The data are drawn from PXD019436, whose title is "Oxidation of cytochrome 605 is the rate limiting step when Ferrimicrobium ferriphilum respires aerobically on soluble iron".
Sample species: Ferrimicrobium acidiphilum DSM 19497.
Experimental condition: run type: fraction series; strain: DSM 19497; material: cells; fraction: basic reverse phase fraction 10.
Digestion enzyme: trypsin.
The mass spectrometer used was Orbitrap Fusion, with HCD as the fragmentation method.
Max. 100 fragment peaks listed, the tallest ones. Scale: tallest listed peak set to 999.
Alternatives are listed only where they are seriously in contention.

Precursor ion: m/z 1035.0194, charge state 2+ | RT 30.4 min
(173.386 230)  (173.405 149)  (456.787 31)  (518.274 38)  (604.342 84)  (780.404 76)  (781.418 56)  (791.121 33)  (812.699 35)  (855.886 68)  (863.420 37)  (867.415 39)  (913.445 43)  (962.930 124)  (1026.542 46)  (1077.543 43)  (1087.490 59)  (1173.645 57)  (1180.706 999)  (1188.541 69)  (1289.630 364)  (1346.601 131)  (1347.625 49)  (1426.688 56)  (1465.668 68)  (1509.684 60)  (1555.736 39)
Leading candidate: LMVGLEHPDSGTIDVGSSVR
Confidence: 90%
Molecular formula: C87H145N25O31S
Theoretical neutral mass: 2068.0259 Da
Fragment assignments: 604.342 y6; 780.404 b7; 863.420 y17++; 1077.543 y11; 1289.630 y13; 1426.688 y14; 1555.736 y15